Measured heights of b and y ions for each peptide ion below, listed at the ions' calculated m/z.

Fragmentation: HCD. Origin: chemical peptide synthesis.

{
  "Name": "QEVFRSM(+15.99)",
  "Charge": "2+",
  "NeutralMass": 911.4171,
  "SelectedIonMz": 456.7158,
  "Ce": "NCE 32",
  "ms2": [
  {"productMz": 166.053, "I": 8, "ann": "y1"},
  {"productMz": 253.085, "I": 12, "ann": "y2"},
  {"productMz": 258.108, "I": 9, "ann": "b2"},
  {"productMz": 278.631, "I": 2, "ann": "y4++"},
  {"productMz": 328.165, "I": 7, "ann": "y5++"},
  {"productMz": 374.193, "I": 12, "ann": "b6++"},
  {"productMz": 409.186, "I": 35, "ann": "y3"},
  {"productMz": 556.255, "I": 100, "ann": "y4"},
  {"productMz": 655.323, "I": 57, "ann": "y5"},
  {"productMz": 747.378, "I": 2, "ann": "b6"},
  {"productMz": 784.366, "I": 7, "ann": "y6"}
]
}

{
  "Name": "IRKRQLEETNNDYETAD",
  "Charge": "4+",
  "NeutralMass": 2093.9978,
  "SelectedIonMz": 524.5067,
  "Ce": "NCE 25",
  "ms2": [
  {"productMz": 134.045, "I": 100, "ann": "y1"},
  {"productMz": 205.082, "I": 20, "ann": "y2"},
  {"productMz": 306.130, "I": 6, "ann": "y3"},
  {"productMz": 385.560, "I": 2, "ann": "b9+++"},
  {"productMz": 423.574, "I": 6, "ann": "b10+++"},
  {"productMz": 461.588, "I": 12, "ann": "b11+++"},
  {"productMz": 499.930, "I": 49, "ann": "b12+++"},
  {"productMz": 527.312, "I": 8, "ann": "b8++"},
  {"productMz": 554.285, "I": 10, "ann": "b13+++"},
  {"productMz": 577.836, "I": 10, "ann": "b9++"},
  {"productMz": 597.299, "I": 18, "ann": "b14+++"},
  {"productMz": 598.235, "I": 4, "ann": "y5"},
  {"productMz": 630.982, "I": 22, "ann": "b15+++"},
  {"productMz": 634.857, "I": 37, "ann": "b10++"},
  {"productMz": 691.879, "I": 12, "ann": "b11++"},
  {"productMz": 749.392, "I": 69, "ann": "b12++"},
  {"productMz": 830.924, "I": 31, "ann": "b13++"},
  {"productMz": 895.445, "I": 24, "ann": "b14++"},
  {"productMz": 945.969, "I": 4, "ann": "b15++"}
]
}

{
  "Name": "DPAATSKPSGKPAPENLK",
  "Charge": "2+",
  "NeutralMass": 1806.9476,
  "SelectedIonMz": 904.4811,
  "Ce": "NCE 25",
  "ms2": [
  {"productMz": 284.124, "I": 4, "ann": "b3"},
  {"productMz": 355.161, "I": 5, "ann": "b4"},
  {"productMz": 374.240, "I": 4, "ann": "y3"},
  {"productMz": 456.209, "I": 8, "ann": "b5"},
  {"productMz": 543.241, "I": 5, "ann": "b6"},
  {"productMz": 600.335, "I": 12, "ann": "y5"},
  {"productMz": 671.336, "I": 10, "ann": "b7"},
  {"productMz": 762.923, "I": 4, "ann": "y15++"},
  {"productMz": 768.425, "I": 13, "ann": "y7"},
  {"productMz": 774.886, "I": 3, "ann": "b16++"},
  {"productMz": 831.428, "I": 8, "ann": "b17++"},
  {"productMz": 846.968, "I": 100, "ann": "y17++"},
  {"productMz": 1040.537, "I": 9, "ann": "b11"},
  {"productMz": 1137.626, "I": 42, "ann": "y11"},
  {"productMz": 1208.627, "I": 5, "ann": "b13"},
  {"productMz": 1352.753, "I": 5, "ann": "y13"},
  {"productMz": 1453.801, "I": 3, "ann": "y14"}
]
}

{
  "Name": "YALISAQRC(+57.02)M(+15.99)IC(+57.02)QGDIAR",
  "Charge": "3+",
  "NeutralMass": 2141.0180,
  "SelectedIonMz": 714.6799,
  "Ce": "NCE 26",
  "ms2": [
  {"productMz": 175.119, "I": 1, "ann": "y1"},
  {"productMz": 235.108, "I": 27, "ann": "b2"},
  {"productMz": 348.192, "I": 27, "ann": "b3"},
  {"productMz": 359.240, "I": 3, "ann": "y3"},
  {"productMz": 461.276, "I": 5, "ann": "b4"},
  {"productMz": 531.289, "I": 4, "ann": "y5"},
  {"productMz": 548.308, "I": 1, "ann": "b5"},
  {"productMz": 605.789, "I": 2, "ann": "b10++"},
  {"productMz": 659.347, "I": 3, "ann": "y6"},
  {"productMz": 662.331, "I": 1, "ann": "b11++"},
  {"productMz": 698.318, "I": 5, "ann": "y11++"},
  {"productMz": 762.347, "I": 9, "ann": "y12++"},
  {"productMz": 797.866, "I": 16, "ann": "y13++"},
  {"productMz": 819.378, "I": 5, "ann": "y7"},
  {"productMz": 841.382, "I": 100, "ann": "y14++"},
  {"productMz": 897.924, "I": 46, "ann": "y15++"},
  {"productMz": 932.462, "I": 1, "ann": "y8"},
  {"productMz": 954.466, "I": 30, "ann": "y16++"},
  {"productMz": 989.985, "I": 8, "ann": "y17++"}
]
}

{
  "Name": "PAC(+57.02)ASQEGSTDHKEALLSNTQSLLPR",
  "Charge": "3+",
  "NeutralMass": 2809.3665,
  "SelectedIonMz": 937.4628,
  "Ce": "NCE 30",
  "ms2": [
  {"productMz": 169.097, "I": 48, "ann": "b2"},
  {"productMz": 175.119, "I": 14, "ann": "y1"},
  {"productMz": 272.172, "I": 52, "ann": "y2"},
  {"productMz": 329.128, "I": 79, "ann": "b3"},
  {"productMz": 385.256, "I": 26, "ann": "y3"},
  {"productMz": 400.165, "I": 38, "ann": "b4"},
  {"productMz": 487.197, "I": 8, "ann": "b5"},
  {"productMz": 585.372, "I": 10, "ann": "y5"},
  {"productMz": 685.294, "I": 10, "ann": "b13++"},
  {"productMz": 713.430, "I": 12, "ann": "y6"},
  {"productMz": 744.298, "I": 12, "ann": "b7"},
  {"productMz": 785.334, "I": 12, "ann": "b15++"},
  {"productMz": 814.478, "I": 25, "ann": "y7"},
  {"productMz": 841.876, "I": 22, "ann": "b16++"},
  {"productMz": 853.981, "I": 29, "ann": "y15++"},
  {"productMz": 898.418, "I": 34, "ann": "b17++"},
  {"productMz": 928.521, "I": 36, "ann": "y8"},
  {"productMz": 941.934, "I": 14, "ann": "b18++"},
  {"productMz": 1015.553, "I": 100, "ann": "y9"},
  {"productMz": 1034.045, "I": 24, "ann": "y19++"},
  {"productMz": 1098.566, "I": 10, "ann": "y20++"},
  {"productMz": 1104.426, "I": 11, "ann": "b11"},
  {"productMz": 1128.637, "I": 69, "ann": "y10"},
  {"productMz": 1206.112, "I": 25, "ann": "y22++"},
  {"productMz": 1241.721, "I": 30, "ann": "y11"},
  {"productMz": 1312.758, "I": 12, "ann": "y12"},
  {"productMz": 1441.801, "I": 45, "ann": "y13"}
]
}

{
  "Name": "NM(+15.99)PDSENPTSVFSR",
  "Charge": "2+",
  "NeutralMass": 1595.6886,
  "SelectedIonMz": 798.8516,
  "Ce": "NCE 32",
  "ms2": [
  {"productMz": 175.119, "I": 5, "ann": "y1"},
  {"productMz": 262.086, "I": 56, "ann": "b2"},
  {"productMz": 262.151, "I": 6, "ann": "y2"},
  {"productMz": 409.219, "I": 14, "ann": "y3"},
  {"productMz": 474.165, "I": 1, "ann": "b4"},
  {"productMz": 508.288, "I": 5, "ann": "y4"},
  {"productMz": 595.320, "I": 6, "ann": "y5"},
  {"productMz": 668.312, "I": 29, "ann": "y12++"},
  {"productMz": 696.367, "I": 3, "ann": "y6"},
  {"productMz": 741.830, "I": 1, "ann": "y13++"},
  {"productMz": 793.420, "I": 48, "ann": "y7"},
  {"productMz": 907.463, "I": 24, "ann": "y8"},
  {"productMz": 1036.506, "I": 9, "ann": "y9"},
  {"productMz": 1123.538, "I": 24, "ann": "y10"},
  {"productMz": 1238.565, "I": 8, "ann": "y11"},
  {"productMz": 1335.618, "I": 100, "ann": "y12"}
]
}

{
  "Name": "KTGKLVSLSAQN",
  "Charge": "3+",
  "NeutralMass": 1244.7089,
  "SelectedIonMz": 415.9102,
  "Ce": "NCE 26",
  "ms2": [
  {"productMz": 133.061, "I": 100, "ann": "y1"},
  {"productMz": 230.150, "I": 2, "ann": "b2"},
  {"productMz": 261.119, "I": 2, "ann": "y2"},
  {"productMz": 287.171, "I": 2, "ann": "b3"},
  {"productMz": 314.213, "I": 2, "ann": "b6++"},
  {"productMz": 357.729, "I": 2, "ann": "b7++"},
  {"productMz": 414.271, "I": 5, "ann": "b8++"},
  {"productMz": 415.266, "I": 10, "ann": "b4"},
  {"productMz": 457.787, "I": 16, "ann": "b9++"},
  {"productMz": 493.306, "I": 23, "ann": "b10++"},
  {"productMz": 528.350, "I": 5, "ann": "b5"},
  {"productMz": 557.335, "I": 10, "ann": "b11++"},
  {"productMz": 627.419, "I": 11, "ann": "b6"},
  {"productMz": 714.451, "I": 10, "ann": "b7"},
  {"productMz": 827.535, "I": 11, "ann": "b8"},
  {"productMz": 914.567, "I": 7, "ann": "b9"},
  {"productMz": 985.604, "I": 16, "ann": "b10"}
]
}

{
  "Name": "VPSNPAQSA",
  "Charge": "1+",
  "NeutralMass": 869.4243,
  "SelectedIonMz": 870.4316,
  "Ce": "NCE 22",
  "ms2": [
  {"productMz": 305.146, "I": 5, "ann": "y3"},
  {"productMz": 398.203, "I": 36, "ann": "b4"},
  {"productMz": 473.235, "I": 100, "ann": "y5"},
  {"productMz": 495.256, "I": 7, "ann": "b5"},
  {"productMz": 566.293, "I": 45, "ann": "b6"},
  {"productMz": 587.278, "I": 15, "ann": "y6"},
  {"productMz": 674.310, "I": 8, "ann": "y7"},
  {"productMz": 694.352, "I": 100, "ann": "b7"},
  {"productMz": 771.363, "I": 30, "ann": "y8"},
  {"productMz": 781.384, "I": 39, "ann": "b8"}
]
}